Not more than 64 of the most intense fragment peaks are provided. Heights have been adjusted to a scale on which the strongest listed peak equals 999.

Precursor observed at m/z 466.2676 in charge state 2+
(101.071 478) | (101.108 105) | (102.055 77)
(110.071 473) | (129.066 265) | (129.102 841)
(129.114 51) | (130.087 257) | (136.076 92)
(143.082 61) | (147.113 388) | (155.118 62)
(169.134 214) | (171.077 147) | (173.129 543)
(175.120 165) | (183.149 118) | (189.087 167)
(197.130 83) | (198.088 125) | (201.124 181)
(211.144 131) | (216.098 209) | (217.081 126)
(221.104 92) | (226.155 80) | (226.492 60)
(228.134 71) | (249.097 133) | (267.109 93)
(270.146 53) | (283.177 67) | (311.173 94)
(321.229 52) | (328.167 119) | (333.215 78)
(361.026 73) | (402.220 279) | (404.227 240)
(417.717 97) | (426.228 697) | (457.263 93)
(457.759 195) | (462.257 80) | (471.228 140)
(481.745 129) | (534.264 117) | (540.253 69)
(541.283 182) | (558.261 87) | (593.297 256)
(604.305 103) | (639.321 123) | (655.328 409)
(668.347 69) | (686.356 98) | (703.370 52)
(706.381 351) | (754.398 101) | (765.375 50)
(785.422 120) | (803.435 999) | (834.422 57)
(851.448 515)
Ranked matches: {"KPLMESVK": "secure"}
Modifications: none
Elemental formula: C41H74N10O12S
Monoisotopic mass: 930.5208 Da
Precursor error: -0.2 ppm
Matched intensity: 38%
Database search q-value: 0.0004
Source protein: ATP-dependent 6-phosphofructokinase subunit beta (PFK2, P16862)
Residues: 529-536
Measured neutral mass: 930.521 Da
Stretches of unproven order: none
What each peak is: {"803.435": "y7", "129.102": "y1-H2O", "147.113": "y1", "706.381": "y6", "402.220": "y7++", "130.087": "y1-NH3", "593.297": "y5", "457.759": "parent-NH3++", "471.228": "int PLME", "785.422": "b7", "101.108": "a1", "686.356": "b6", "457.263": "parent-H2O++", "558.261": "int PLMES", "462.257": "y4", "226.155": "b2", "333.215": "y3", "102.055": "Imm-E", "668.347": "b6-H2O", "321.229": "b3-H2O"}

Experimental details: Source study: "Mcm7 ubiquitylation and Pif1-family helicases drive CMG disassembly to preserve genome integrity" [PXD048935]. The biological source of the sample is Saccharomyces cerevisiae. Proteolytic enzyme: trypsin. The mass spectrometer used for acquisition was Orbitrap Exploris 480.